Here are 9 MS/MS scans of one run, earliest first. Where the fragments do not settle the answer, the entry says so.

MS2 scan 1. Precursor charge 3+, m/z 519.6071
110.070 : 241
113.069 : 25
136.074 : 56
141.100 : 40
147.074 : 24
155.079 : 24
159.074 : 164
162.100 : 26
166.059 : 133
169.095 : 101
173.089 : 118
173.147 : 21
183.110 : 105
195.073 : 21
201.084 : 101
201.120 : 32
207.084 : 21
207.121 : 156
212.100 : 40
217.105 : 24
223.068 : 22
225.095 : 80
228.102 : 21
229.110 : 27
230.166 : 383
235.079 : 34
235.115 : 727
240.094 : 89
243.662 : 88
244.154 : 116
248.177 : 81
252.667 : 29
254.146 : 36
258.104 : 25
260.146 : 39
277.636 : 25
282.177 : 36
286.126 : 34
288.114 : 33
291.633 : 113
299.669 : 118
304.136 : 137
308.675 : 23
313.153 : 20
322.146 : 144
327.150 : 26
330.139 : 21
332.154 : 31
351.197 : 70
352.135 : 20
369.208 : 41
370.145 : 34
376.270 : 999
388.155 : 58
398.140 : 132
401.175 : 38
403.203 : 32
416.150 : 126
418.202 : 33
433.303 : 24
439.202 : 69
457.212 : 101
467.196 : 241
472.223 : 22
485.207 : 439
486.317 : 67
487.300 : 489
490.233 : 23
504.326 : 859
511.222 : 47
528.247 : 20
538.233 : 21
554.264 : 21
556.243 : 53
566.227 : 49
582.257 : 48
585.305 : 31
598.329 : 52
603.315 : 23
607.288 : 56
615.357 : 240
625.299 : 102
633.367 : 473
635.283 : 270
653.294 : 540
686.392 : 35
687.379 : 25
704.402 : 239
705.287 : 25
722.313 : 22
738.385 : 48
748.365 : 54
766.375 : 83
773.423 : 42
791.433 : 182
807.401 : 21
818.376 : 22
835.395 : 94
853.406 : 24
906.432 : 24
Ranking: {"PHSYPALSAEQK[TMT6plex]": "confident, 99%"}
Modifications: a TMT 6/10/11-plex tag on K12
Calculated monoisotopic mass: 1555.8197 Da
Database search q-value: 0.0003
Precursor neutral mass: 1555.799 Da
Matched peaks: 110.070 = imm H; 136.074 = imm Y; 141.100 = internal PA-CO; 159.074 = internal SA; 169.095 = internal PA; 173.089 = internal AE-CO; 183.110 = internal LS-H2O; 201.084 = internal AE; 201.120 = internal LS; 207.084 = internal HS-H2O; 207.121 = a2; 217.105 = b2-H2O; 225.095 = internal HS; 230.166 = intact tag; 235.115 = b2; 240.094 = internal EQ-H2O; 244.154 = y2-NH3 2+; 252.667 = y2 2+; 258.104 = internal EQ; 282.177 = internal PAL; 288.114 = internal SAE; 291.633 = b5 2+; 304.136 = b3-H2O; 308.675 = y3-NH3 2+; 322.146 = b3; 327.150 = b6 2+; 332.154 = internal YPA; 369.208 = internal PALS; 370.145 = internal HSY-H2O; 376.270 = y1; 388.155 = internal HSY; 418.202 = b8-H2O 2+; 457.212 = a4; 467.196 = b4-H2O; 485.207 = b4; 486.317 = y2-H2O; 487.300 = y2-NH3; 504.326 = y2; 554.264 = a5; 582.257 = b5; 615.357 = y3-H2O; 625.299 = a6; 633.367 = y3; 635.283 = b6-H2O; 653.294 = b6; 686.392 = y4-H2O; 687.379 = y4-NH3; 704.402 = y4; 738.385 = a7; 748.365 = b7-H2O; 766.375 = b7; 773.423 = y5-H2O; 791.433 = y5; 835.395 = b8-H2O; 853.406 = b8; 906.432 = b9-H2O

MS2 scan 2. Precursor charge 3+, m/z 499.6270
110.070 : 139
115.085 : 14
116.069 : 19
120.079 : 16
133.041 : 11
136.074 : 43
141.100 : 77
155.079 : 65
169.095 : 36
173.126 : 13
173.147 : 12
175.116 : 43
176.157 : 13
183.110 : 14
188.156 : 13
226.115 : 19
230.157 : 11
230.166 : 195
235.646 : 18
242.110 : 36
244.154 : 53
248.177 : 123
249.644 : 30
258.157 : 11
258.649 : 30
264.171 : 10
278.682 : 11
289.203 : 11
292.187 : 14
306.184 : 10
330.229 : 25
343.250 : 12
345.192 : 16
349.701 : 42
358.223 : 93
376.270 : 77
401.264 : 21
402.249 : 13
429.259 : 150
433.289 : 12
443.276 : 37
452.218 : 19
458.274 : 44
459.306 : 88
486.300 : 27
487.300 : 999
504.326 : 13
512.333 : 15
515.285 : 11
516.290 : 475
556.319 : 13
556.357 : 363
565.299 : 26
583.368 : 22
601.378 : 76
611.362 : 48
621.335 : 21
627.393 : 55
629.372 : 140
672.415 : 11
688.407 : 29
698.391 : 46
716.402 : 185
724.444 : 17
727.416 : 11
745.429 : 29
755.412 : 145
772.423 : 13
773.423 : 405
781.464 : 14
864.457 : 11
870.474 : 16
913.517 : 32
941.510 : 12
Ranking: {"[TMT6plex]-QASISGPAPT[Dehydrated]K[TMT6plex]": "probable, 90%"}
Modifications: a TMT 6/10/11-plex tag on the N-terminus, dehydration on T10 and a TMT 6/10/11-plex tag on K11
Calculated monoisotopic mass: 1495.8764 Da
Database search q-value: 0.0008
Precursor neutral mass: 1495.859 Da
Matched peaks: 141.100 = internal PA-CO; 155.079 = internal GP; 169.095 = internal PA; 226.115 = internal GPA; 230.157 = y2 2+; 230.166 = intact tag; 242.110 = internal SGP; 278.682 = y3 2+; 330.229 = a1; 358.223 = b1; 376.270 = y1; 401.264 = a2; 429.259 = b2; 459.306 = y2; 516.290 = b3; 556.357 = y3; 601.378 = a4; 611.362 = b4-H2O; 627.393 = y4; 629.372 = b4; 688.407 = a5; 698.391 = b5-H2O; 716.402 = b5; 724.444 = y5; 745.429 = a6; 755.412 = b6-H2O; 773.423 = b6; 781.464 = y6; 870.474 = b7; 913.517 = a8; 941.510 = b8

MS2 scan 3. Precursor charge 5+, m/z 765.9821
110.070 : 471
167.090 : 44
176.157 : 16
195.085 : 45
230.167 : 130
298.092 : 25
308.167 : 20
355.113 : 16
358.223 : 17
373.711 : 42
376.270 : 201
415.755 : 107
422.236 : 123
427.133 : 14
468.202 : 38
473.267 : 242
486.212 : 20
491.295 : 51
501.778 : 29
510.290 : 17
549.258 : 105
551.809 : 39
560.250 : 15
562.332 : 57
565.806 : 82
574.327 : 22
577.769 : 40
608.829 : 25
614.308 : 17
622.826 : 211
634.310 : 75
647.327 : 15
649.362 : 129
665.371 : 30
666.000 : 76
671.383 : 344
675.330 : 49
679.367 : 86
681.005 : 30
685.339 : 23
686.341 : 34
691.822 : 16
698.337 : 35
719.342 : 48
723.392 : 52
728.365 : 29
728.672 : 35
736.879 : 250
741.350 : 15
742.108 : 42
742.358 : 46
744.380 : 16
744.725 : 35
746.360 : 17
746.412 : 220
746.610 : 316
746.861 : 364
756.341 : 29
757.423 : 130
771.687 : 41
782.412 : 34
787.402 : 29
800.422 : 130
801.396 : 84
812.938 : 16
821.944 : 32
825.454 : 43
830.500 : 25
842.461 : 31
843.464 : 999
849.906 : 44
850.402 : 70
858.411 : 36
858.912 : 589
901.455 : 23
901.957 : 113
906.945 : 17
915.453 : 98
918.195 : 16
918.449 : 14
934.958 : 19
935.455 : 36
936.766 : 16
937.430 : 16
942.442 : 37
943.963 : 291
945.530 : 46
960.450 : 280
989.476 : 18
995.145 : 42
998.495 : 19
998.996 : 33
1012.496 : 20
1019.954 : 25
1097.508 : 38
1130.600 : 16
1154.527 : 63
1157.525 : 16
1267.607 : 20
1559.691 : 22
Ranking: {"[TMT6plex]-QK[TMT6plex]N[Deamidated]N[Deamidated]GQNLDEDLGHC[Carbamidomethyl]EPK[TMT6plex]TDPPSADK[TMT6plex]": "probable, 95%", "[TMT6plex]-Q[Deamidated]K[TMT6plex]NN[Deamidated]GQNLDEDLGHC[Carbamidomethyl]EPK[TMT6plex]TDPPSADK[TMT6plex]": "unlikely, 5%"}
Too few site-determining ions to place the modification firmly.
Modifications: a TMT 6/10/11-plex tag on the N-terminus, a TMT 6/10/11-plex tag on K2, deamidation on N3, deamidation on N4, carbamidomethylation on C15, a TMT 6/10/11-plex tag on K18 and a TMT 6/10/11-plex tag on K26
Calculated monoisotopic mass: 3824.9298 Da
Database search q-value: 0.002
Precursor neutral mass: 3824.874 Da
Matched peaks, taking the likeliest candidate: 110.070 = imm H; 167.090 = internal GH-CO; 195.085 = internal GH; 230.167 = intact tag; 298.092 = internal HC[Carbamidomethyl]; 308.167 = internal LGH; 355.113 = internal GHC[Carbamidomethyl]; 358.223 = b1; 373.711 = y5 2+; 376.270 = y1; 415.755 = b3 2+; 422.236 = y6 2+; 427.133 = internal HC[Carbamidomethyl]E; 468.202 = internal PPSAD; 473.267 = b4 2+; 491.295 = y2; 501.778 = b5 2+; 562.332 = y3; 565.806 = b6 2+; 574.327 = internal K[TMT6plex]TD; 614.308 = b7-NH3 2+; 622.826 = b7 2+; 647.327 = y13 3+; 649.362 = y4; 671.383 = internal PK[TMT6plex]TD; 675.330 = b14 3+; 679.367 = b8 2+; 728.365 = b9-NH3 2+; 728.672 = b15 3+; 736.879 = b9 2+; 744.380 = internal C[Carbamidomethyl]EPK[TMT6plex]; 746.412 = y5; 757.423 = y10 2+; 771.687 = b16 3+; 801.396 = b10 2+; 812.938 = y11-H2O 2+; 821.944 = y11 2+; 825.454 = y6-H2O; 830.500 = b3; 843.464 = y6; 849.906 = b11-H2O 2+; 850.402 = b11-NH3 2+; 858.912 = b11 2+; 901.957 = y12 2+; 906.945 = b12-NH3 2+; 915.453 = b12 2+; 934.958 = b13-H2O 2+; 935.455 = b13-NH3 2+; 943.963 = b13 2+; 945.530 = b4; 995.145 = b20 3+; 998.996 = y14 2+; 1012.496 = b14 2+; 1130.600 = b6

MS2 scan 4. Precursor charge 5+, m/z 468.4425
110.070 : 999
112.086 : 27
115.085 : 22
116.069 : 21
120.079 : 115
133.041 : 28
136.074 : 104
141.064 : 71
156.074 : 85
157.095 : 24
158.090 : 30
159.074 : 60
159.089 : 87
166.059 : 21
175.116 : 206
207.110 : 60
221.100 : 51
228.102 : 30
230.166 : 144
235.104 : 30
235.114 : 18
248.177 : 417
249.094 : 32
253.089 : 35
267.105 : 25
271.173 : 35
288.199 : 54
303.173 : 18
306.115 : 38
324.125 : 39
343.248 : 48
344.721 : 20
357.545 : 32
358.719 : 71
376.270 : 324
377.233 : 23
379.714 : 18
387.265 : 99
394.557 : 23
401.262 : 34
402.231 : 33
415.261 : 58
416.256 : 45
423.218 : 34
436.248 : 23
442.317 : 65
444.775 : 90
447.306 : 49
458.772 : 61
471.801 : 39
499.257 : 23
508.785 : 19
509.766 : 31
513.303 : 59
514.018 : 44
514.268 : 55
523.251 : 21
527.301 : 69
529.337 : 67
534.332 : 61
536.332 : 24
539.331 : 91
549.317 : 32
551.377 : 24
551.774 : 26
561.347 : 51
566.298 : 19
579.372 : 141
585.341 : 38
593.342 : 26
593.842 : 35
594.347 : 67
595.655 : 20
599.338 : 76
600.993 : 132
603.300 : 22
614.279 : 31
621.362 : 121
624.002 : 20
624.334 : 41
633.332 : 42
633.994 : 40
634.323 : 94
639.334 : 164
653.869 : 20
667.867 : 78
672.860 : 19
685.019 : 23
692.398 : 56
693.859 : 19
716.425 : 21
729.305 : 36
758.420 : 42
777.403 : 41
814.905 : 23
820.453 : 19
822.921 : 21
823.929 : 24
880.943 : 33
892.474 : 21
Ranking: {"[TMT6plex]-VGEHN[Deamidated]GGRDLDSLHSFVLR": "likely, 80%", "something unlisted": "unlikely, 20%"}
Precursor neutral mass: 2337.176 Da
Matched peaks: 110.070 = imm H; 112.086 = imm R-NH3; 120.079 = imm F; 158.090 = y1-NH3; 175.116 = y1; 230.166 = intact tag; 271.173 = y2-NH3; 288.199 = y2; 306.115 = internal GEH-H2O; 324.125 = internal GEH; 379.714 = y6 2+; 387.265 = y3; 534.332 = y4; 621.362 = y5; 758.420 = y6; 777.403 = y14-H2O 2+

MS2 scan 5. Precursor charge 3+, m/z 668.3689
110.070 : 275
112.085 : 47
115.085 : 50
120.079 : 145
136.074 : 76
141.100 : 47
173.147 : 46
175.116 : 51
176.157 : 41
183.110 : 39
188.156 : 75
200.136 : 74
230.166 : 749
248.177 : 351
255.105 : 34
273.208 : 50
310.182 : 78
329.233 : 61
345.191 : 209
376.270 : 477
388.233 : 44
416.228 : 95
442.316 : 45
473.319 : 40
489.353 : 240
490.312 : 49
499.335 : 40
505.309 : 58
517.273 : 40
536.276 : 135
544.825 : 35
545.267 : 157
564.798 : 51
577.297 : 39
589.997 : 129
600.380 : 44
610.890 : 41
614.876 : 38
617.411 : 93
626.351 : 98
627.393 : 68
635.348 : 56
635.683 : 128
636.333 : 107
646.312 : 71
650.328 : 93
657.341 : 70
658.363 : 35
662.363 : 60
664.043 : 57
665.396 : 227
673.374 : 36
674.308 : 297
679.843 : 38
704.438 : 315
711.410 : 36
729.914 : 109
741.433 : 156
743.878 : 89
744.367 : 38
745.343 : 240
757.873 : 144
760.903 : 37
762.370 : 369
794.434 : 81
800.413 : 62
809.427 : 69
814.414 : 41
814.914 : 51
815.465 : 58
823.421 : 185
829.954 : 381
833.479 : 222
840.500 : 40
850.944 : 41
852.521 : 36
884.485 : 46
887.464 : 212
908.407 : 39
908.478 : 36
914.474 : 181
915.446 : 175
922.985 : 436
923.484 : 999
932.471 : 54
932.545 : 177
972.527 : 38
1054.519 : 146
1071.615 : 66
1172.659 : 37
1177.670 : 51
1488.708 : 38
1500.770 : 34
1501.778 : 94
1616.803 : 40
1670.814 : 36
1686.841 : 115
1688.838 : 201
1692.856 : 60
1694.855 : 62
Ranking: {"[TMT6plex]-DAEEAK[Acetyl]RVESQLK[TMT6plex]": "probable, 90%"}
Modifications: a TMT 6/10/11-plex tag on the N-terminus, acetylation on K6 and a TMT 6/10/11-plex tag on K13
Calculated monoisotopic mass: 2002.1101 Da
Precursor neutral mass: 2002.085 Da
Matched peaks: 112.085 = imm R-NH3; 230.166 = intact tag; 345.191 = b1; 376.270 = y1; 388.233 = a2; 416.228 = b2; 489.353 = y2; 517.273 = a3; 536.276 = b7 2+; 544.825 = y7 2+; 545.267 = b3; 577.297 = b8-NH3 2+; 600.380 = y3-NH3; 617.411 = y3; 646.312 = a4; 650.328 = b9 2+; 662.363 = parent-H2O 3+; 665.396 = y9 2+; 674.308 = b4; 704.438 = y4; 729.914 = y10 2+; 745.343 = b5; 757.873 = b11 2+; 794.434 = y11 2+; 814.414 = b12 2+; 814.914 = b12 2+ M+1; 815.465 = y5-H2O; 829.954 = y12 2+; 833.479 = y5; 915.446 = b6; 932.545 = y6; 1054.519 = b7-NH3; 1071.615 = y7-NH3

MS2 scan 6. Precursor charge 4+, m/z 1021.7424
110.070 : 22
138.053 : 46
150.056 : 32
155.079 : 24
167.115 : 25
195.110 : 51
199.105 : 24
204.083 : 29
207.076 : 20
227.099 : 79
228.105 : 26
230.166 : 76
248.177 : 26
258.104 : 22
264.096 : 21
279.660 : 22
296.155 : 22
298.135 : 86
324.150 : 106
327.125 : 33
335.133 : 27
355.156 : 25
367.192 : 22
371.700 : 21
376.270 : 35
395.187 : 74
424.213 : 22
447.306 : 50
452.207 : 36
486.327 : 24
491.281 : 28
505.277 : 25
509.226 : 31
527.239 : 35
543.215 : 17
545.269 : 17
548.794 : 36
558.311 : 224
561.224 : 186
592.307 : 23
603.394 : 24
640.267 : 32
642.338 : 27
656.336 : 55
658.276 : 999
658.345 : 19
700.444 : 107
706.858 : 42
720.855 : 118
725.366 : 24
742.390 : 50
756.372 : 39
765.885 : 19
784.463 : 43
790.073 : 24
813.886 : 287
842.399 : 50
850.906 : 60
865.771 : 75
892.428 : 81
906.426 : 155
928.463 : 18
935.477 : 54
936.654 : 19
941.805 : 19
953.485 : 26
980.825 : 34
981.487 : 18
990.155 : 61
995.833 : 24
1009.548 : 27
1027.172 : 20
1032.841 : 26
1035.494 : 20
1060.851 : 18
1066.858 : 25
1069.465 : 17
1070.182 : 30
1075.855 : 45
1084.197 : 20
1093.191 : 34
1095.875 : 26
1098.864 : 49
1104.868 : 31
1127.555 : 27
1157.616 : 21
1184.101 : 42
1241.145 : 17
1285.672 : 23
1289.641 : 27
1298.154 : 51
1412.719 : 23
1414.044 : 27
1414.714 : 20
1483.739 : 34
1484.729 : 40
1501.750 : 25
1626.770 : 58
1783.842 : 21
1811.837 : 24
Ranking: {"[TMT6plex]-GRDPSPGLSSQEAN[Deamidated]GQPTK[TMT6plex]LDTSGQQESLPPEAGGM isolated at M+1": "probable, 90%"}
Modifications: a TMT 6/10/11-plex tag on the N-terminus, deamidation on N14 and a TMT 6/10/11-plex tag on K19
Calculated monoisotopic mass: 4081.9904 Da
Precursor neutral mass: 4082.940 Da (M+1 peak)
Matched peaks: 150.056 = y1; 155.079 = internal PG; 167.115 = internal PP-CO; 195.110 = internal PP; 199.105 = internal PT; 207.076 = y2; 227.099 = internal PE; 228.105 = internal PE M+1; 230.166 = intact tag; 258.104 = internal QE; 264.096 = y3; 279.660 = b3 2+; 298.135 = internal PEA; 324.150 = internal PPE; 335.133 = y4; 355.156 = internal PEAG; 371.700 = b5 2+; 395.187 = internal PPEA; 452.207 = internal PPEAG; 505.277 = b8 2+; 509.226 = internal PPEAGG; 543.215 = y6-H2O; 548.794 = b9 2+; 558.311 = b3; 561.224 = y6; 592.307 = b10 2+; 640.267 = y7-H2O; 656.336 = b11 2+; 658.276 = y7; 720.855 = b12 2+; 725.366 = b5-NH3; 742.390 = b5; 756.372 = b13 2+; 784.463 = internal PTK[TMT6plex]LD; 813.886 = b14 2+; 842.399 = b15 2+; 865.771 = b21 3+; 906.426 = b16 2+; 928.463 = b23 3+; 990.155 = b25 3+; 1009.548 = b8; 1032.841 = b26 3+; 1075.855 = b27 3+; 1104.868 = b28 3+; 1127.555 = y20-H2O 2+; 1184.101 = b19 2+; 1289.641 = b21-NH3 2+; 1298.154 = b21 2+; 1484.729 = b25 2+; 1626.770 = b14; 1783.842 = a16; 1811.837 = b16

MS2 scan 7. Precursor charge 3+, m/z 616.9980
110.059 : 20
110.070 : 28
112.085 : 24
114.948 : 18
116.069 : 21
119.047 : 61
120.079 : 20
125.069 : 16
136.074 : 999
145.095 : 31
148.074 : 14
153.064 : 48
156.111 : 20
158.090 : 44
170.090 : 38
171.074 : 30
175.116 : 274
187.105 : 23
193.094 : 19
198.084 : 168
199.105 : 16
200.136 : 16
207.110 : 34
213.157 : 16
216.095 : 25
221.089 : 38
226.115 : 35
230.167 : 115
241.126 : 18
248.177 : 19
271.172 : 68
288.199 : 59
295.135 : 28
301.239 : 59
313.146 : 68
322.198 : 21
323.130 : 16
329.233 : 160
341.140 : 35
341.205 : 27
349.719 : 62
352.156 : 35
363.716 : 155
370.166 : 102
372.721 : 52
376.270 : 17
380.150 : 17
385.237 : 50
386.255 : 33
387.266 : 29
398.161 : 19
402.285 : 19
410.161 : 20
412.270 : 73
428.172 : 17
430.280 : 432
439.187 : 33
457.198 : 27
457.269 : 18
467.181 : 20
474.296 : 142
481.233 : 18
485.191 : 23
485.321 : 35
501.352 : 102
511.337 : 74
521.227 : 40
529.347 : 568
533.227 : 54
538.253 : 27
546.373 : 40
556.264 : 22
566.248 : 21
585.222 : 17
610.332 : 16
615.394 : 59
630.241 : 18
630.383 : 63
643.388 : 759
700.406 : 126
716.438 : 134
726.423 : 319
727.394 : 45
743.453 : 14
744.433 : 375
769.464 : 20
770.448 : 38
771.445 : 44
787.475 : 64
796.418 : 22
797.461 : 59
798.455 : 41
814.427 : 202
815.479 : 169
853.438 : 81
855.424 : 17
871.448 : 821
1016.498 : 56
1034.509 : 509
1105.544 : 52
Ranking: no reliable match
Precursor neutral mass: 1847.972 Da

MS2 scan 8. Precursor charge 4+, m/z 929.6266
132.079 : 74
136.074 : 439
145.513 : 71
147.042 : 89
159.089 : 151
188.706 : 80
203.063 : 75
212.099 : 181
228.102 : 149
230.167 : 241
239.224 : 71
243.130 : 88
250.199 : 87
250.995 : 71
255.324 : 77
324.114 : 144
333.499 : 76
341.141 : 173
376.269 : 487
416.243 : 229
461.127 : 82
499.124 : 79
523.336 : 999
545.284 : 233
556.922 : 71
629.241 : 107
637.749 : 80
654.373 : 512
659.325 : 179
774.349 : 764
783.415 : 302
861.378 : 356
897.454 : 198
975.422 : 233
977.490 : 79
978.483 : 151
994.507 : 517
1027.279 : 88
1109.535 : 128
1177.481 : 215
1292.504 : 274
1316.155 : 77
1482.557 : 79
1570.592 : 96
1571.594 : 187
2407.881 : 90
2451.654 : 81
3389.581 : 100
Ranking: {"[TMT6plex]-WEGGDSNSDDYDLESDM[Oxidation]SN[Deamidated]GWDPNEMFK[TMT6plex]": "probable, 90%"}
Modifications: a TMT 6/10/11-plex tag on the N-terminus, oxidation on M17, deamidation on N19 and a TMT 6/10/11-plex tag on K28
Calculated monoisotopic mass: 3714.5292 Da
Precursor neutral mass: 3714.477 Da
Matched peaks: 136.074 = imm Y; 159.089 = imm W; 203.063 = internal DS; 212.099 = internal PN; 230.167 = intact tag; 243.130 = internal LE; 341.141 = internal PNE; 376.269 = y1; 416.243 = b1; 523.336 = y2; 545.284 = b2; 654.373 = y3; 659.325 = b4; 774.349 = b5; 783.415 = y4; 861.378 = b6; 897.454 = y5; 975.422 = b7; 977.490 = y6-NH3; 994.507 = y6; 1109.535 = y7; 1177.481 = b9; 1292.504 = b10; 1570.592 = b12

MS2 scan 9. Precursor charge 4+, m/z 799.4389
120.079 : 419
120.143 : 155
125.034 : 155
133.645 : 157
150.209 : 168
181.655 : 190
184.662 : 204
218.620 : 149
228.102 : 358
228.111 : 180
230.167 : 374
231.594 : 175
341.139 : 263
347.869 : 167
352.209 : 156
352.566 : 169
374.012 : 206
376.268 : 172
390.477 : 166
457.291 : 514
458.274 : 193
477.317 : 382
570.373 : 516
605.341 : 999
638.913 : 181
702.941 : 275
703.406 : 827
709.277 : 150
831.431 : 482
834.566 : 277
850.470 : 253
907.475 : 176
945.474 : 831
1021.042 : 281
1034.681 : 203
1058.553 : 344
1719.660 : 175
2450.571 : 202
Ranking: {"[TMT6plex]-N[Deamidated]LFPENLVQAC[Carbamidomethyl]FQQIQTVTK[TMT6plex]K[TMT6plex]": "likely, 80%", "something unlisted": "unlikely, 20%"}
Precursor neutral mass: 3193.726 Da
Matched peaks: 120.079 = imm F; 230.167 = intact tag; 341.139 = internal PEN; 376.268 = y1; 458.274 = b2; 605.341 = b3; 831.431 = b5; 834.566 = y3; 945.474 = b6; 1034.681 = y5; 1058.553 = b7

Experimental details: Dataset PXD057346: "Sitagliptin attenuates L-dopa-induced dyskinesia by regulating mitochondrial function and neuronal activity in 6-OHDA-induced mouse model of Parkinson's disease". The biological source of the sample is Mus musculus. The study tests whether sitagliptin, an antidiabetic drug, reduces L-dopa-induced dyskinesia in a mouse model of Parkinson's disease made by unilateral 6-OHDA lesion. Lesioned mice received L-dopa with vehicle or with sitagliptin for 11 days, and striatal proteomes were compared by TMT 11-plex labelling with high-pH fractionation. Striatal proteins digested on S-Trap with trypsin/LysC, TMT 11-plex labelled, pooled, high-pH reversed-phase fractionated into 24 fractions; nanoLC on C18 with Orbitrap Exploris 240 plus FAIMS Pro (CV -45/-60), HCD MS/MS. The proteins underwent trypsin digestion. Which instrument and fragmentation? Orbitrap Exploris 240 and HCD.